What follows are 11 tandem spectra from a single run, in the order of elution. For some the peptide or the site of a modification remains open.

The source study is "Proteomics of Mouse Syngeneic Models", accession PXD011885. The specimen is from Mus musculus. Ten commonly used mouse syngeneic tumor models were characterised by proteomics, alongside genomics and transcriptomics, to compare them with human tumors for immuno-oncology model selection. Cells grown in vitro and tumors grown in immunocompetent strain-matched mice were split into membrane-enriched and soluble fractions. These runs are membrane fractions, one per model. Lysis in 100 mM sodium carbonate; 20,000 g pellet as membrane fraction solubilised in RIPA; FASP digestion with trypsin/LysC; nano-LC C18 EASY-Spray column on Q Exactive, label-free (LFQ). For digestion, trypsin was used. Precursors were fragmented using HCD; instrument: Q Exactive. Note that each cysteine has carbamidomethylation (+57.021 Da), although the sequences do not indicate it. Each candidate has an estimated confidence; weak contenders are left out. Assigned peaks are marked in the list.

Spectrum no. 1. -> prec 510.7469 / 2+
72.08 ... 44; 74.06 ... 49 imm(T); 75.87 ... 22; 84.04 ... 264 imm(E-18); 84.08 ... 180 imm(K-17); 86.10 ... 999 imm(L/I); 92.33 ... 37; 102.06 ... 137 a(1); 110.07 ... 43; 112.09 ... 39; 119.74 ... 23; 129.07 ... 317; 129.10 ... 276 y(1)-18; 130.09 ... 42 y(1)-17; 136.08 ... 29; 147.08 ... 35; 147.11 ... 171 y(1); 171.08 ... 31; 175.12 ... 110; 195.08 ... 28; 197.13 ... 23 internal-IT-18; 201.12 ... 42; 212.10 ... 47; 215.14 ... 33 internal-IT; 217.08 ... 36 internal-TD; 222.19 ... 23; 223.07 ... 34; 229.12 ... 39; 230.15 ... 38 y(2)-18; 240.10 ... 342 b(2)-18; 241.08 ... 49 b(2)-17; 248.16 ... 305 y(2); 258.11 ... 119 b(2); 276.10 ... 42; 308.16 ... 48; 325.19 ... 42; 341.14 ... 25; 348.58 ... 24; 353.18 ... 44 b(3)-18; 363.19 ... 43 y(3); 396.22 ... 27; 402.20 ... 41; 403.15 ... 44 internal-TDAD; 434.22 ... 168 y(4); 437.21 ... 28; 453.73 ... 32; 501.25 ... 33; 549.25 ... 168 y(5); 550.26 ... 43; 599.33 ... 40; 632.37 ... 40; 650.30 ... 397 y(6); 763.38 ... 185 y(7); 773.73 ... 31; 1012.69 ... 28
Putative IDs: {"EQITDADTK": "firm"}
Elemental formula: C41H69N11O19 | Mass error: +2.1 ppm | Backbone bonds with an ion: 7 of 8 | From protein: Bromodomain adjacent to zinc finger domain protein 1A (Baz1a, O88379) | Neutral mass: 1019.479 Da

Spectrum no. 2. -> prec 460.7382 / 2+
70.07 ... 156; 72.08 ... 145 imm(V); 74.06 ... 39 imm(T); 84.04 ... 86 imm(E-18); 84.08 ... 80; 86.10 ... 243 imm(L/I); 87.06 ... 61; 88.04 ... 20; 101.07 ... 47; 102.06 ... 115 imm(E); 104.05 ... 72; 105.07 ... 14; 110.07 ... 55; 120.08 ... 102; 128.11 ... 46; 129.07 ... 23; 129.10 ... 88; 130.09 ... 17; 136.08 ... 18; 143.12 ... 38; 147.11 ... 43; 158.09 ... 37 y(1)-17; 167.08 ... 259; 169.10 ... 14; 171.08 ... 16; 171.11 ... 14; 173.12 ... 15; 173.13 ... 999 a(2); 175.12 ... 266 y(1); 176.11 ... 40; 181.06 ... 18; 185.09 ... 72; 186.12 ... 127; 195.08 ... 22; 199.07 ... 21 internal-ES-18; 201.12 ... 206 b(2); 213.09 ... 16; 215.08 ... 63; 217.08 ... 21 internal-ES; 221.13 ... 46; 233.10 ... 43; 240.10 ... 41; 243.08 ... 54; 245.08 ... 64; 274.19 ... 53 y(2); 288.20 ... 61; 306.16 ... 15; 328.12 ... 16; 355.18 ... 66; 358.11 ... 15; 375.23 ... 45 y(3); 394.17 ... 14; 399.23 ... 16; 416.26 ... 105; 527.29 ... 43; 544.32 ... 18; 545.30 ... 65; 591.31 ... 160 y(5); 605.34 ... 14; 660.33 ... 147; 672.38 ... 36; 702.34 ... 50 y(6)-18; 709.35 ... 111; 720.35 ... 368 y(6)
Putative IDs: {"SIESETVR": "firm"}
Elemental formula: C37H65N11O16 | Mass error: +0.8 ppm | Backbone bonds with an ion: 5 of 7 | From protein: Mitochondrial import inner membrane translocase subunit TIM44 (Timm44, O35857) | Neutral mass: 919.462 Da

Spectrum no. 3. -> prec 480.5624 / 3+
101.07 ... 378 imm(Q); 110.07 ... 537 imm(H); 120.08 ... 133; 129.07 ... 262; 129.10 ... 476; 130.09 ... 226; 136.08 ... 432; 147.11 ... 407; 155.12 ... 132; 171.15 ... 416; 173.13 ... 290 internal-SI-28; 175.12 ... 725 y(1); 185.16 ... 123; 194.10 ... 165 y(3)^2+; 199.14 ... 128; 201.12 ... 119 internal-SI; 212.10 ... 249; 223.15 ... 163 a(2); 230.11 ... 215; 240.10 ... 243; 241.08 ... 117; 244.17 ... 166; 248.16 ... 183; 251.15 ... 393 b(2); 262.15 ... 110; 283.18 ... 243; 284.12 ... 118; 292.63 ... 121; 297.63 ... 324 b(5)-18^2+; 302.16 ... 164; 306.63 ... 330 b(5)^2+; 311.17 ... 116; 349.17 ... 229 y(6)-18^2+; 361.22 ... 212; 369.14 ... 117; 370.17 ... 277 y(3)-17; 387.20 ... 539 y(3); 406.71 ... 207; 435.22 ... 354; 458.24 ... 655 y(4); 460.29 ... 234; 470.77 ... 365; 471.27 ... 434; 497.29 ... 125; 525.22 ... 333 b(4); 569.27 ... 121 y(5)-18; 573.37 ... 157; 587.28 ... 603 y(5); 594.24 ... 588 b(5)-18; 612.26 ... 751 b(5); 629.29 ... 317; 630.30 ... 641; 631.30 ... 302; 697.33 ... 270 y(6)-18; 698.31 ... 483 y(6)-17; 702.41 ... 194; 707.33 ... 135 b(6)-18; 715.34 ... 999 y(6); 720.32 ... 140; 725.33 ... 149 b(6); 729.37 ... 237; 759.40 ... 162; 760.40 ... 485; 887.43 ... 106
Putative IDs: {"HLCNSIQEAPDR": "firm"}
Elemental formula: C58H94N20O21S | Mass error: +2.1 ppm | Backbone bonds with an ion: 8 of 11 | From protein: DNA segment, Chr 17, human D6S56E 5 (D17H6S56E-5, A0ABJ3HKP8) | Neutral mass: 1438.665 Da

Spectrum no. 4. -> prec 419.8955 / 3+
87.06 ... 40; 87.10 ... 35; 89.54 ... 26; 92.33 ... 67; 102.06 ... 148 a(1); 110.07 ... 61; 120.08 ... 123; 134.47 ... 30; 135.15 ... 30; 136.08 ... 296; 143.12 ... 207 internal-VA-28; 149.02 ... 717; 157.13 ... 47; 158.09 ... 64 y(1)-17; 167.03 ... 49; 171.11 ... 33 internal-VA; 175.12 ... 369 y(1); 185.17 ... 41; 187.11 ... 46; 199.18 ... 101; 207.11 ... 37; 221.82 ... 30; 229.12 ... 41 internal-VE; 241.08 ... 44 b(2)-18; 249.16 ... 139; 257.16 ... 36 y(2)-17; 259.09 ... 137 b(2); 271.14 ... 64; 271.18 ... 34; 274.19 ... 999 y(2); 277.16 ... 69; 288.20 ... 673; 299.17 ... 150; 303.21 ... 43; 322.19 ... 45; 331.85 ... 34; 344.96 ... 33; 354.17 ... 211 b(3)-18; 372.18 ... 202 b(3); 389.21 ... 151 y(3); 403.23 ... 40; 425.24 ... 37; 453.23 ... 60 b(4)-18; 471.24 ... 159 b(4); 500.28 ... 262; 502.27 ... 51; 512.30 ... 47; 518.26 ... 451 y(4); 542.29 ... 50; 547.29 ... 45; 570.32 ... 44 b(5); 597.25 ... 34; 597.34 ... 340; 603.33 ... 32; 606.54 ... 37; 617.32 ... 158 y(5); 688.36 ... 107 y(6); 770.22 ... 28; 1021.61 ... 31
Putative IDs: {"EELVVAVEDVR": "firm"}
Elemental formula: C54H92N14O20 | Mass error: +2.7 ppm | Backbone bonds with an ion: 9 of 10 | From protein: Catenin alpha-1 (Ctnna1, P26231) | Neutral mass: 1256.665 Da

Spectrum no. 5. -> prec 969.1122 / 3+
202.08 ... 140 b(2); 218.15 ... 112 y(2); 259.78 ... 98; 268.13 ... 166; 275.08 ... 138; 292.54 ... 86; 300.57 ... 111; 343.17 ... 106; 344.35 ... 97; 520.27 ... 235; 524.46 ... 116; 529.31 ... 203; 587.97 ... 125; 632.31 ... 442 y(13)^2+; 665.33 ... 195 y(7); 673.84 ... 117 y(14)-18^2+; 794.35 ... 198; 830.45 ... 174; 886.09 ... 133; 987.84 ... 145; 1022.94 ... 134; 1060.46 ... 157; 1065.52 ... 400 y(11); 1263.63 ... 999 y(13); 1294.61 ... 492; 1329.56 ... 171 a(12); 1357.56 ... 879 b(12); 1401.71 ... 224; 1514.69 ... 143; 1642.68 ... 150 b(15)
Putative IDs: {"SNSFSDEREFSAPSTPTGTLEFAGGDAK": "tentative"}
Neutral mass: 2904.315 Da

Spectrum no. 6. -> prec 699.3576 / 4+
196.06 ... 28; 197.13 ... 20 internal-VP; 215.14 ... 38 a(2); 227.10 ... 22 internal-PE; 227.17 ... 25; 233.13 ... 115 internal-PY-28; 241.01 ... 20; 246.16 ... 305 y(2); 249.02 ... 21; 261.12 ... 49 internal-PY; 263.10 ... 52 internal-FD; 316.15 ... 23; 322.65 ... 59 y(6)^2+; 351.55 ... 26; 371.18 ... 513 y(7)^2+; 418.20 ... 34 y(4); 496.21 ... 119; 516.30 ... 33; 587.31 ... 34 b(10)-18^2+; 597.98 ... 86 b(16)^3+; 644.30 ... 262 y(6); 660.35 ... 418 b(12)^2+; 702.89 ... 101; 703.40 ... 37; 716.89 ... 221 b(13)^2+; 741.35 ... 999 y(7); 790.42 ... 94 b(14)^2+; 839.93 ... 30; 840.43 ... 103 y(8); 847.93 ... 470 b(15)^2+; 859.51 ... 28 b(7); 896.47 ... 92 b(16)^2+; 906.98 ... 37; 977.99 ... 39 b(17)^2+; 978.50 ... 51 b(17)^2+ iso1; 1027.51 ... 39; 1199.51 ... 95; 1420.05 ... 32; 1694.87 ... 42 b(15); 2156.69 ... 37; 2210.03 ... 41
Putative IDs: {"LERPIHLACTAGIFDPYVPPEGDAR": "good"}
Elemental formula: C125H192N34O37S | Mass error: +3.7 ppm | Backbone bonds with an ion: 11 of 24 | From protein: Large ribosomal subunit protein mL45 (Mrpl45, Q9D0Q7) | Neutral mass: 2793.401 Da

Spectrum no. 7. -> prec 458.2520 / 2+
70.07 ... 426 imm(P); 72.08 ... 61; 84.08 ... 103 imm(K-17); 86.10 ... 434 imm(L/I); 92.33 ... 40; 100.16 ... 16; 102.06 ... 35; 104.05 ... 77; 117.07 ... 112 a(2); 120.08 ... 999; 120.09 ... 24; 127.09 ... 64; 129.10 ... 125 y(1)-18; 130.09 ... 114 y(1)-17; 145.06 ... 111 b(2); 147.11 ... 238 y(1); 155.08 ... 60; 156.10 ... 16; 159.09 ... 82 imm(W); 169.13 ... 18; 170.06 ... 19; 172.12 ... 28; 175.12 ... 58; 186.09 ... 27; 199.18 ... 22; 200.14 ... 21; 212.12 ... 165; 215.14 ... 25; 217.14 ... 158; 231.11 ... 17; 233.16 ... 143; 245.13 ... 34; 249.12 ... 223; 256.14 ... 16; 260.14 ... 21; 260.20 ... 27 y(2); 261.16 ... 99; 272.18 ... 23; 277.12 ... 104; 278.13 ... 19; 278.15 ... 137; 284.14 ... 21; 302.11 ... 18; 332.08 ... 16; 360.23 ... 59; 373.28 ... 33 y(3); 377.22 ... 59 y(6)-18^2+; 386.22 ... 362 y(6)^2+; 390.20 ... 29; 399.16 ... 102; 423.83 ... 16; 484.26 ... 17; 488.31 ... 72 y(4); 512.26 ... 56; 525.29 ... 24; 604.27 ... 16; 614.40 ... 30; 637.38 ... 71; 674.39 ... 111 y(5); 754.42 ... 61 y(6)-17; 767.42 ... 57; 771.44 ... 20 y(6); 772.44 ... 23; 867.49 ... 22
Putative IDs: {"SGPWDLLK": "firm"}
Elemental formula: C43H66N10O12 | Mass error: +3.6 ppm | Backbone bonds with an ion: 6 of 7 | From protein: DNA segment, Chr 17, human D6S56E 5 (D17H6S56E-5, A0ABJ3HKP8) | Neutral mass: 914.489 Da

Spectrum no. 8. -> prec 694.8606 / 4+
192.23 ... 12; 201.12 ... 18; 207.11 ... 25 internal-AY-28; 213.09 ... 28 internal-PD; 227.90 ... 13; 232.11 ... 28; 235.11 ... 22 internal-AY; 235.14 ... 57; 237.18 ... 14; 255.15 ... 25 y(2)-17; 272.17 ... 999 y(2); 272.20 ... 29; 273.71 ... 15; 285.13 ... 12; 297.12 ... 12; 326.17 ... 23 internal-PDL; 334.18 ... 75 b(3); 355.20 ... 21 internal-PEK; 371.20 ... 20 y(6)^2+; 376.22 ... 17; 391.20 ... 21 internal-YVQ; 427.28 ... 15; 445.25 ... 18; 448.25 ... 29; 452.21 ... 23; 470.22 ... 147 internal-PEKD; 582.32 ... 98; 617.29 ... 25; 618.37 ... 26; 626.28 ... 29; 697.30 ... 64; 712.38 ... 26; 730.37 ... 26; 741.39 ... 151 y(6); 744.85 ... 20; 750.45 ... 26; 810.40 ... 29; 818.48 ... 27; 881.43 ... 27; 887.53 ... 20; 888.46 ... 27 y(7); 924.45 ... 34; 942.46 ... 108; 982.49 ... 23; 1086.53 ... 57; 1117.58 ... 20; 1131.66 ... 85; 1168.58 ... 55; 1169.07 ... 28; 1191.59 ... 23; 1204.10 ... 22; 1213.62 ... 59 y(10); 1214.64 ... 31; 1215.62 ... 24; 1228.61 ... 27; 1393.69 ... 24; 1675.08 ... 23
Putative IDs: {"VAYVQLAHGQTFTFPDLFPEKDPR": "tentative"}
Neutral mass: 2775.413 Da

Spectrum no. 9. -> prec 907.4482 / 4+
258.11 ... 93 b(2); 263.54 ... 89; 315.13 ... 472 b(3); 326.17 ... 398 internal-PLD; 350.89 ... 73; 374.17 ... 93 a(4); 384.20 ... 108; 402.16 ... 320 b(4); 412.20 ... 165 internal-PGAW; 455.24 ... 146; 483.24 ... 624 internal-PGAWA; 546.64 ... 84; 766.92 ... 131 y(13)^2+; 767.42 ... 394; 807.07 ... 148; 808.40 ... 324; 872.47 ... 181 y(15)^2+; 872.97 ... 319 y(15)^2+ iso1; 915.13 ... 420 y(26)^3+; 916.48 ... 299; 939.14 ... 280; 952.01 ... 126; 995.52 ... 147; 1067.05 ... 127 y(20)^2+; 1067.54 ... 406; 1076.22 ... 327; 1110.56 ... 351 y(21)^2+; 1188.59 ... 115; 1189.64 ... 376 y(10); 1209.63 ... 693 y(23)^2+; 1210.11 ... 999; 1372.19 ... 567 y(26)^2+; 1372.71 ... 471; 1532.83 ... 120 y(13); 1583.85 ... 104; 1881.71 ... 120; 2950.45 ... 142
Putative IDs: {"[Acetyl]-SQGSPGAWAPLDPTSGSSASPNPFVHELHLSGLQR": "good"}
Elemental formula: C159H240N46O52 | Mass error: +2.4 ppm | Backbone bonds with an ion: 10 of 34 | From protein: Lysophospholipid acyltransferase LPCAT4 (Lpcat4, Q6NVG1) | Neutral mass: 3625.764 Da

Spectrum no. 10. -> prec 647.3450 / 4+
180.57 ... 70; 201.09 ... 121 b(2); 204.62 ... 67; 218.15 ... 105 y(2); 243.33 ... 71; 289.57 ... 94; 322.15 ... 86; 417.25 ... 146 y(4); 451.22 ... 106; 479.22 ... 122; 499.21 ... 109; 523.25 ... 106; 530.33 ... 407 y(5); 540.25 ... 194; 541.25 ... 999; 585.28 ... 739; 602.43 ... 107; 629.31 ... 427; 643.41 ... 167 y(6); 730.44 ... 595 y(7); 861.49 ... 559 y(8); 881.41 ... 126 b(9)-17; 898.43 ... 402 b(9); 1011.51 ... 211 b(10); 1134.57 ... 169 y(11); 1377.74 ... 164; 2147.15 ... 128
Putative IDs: {"AEVQNLGGELVVSGVDSAMSLIQAAK": "good"}
Elemental formula: C110H188N30O39S | Mass error: +5.3 ppm | Backbone bonds with an ion: 10 of 25 | From protein: Catenin alpha-1 (Ctnna1, P26231) | Neutral mass: 2585.351 Da

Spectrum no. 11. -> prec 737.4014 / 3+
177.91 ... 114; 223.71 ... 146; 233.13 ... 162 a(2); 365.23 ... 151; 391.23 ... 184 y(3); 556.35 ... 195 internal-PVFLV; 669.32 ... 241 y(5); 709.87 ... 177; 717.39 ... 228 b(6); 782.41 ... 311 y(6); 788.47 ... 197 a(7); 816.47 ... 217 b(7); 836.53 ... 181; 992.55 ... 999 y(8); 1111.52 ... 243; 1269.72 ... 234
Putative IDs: {"YPPVFLVSSLDPLLYDFPK": "good"}
Elemental formula: C110H160N20O28 | Mass error: +5.1 ppm | Backbone bonds with an ion: 6 of 18 | Neutral mass: 2209.182 Da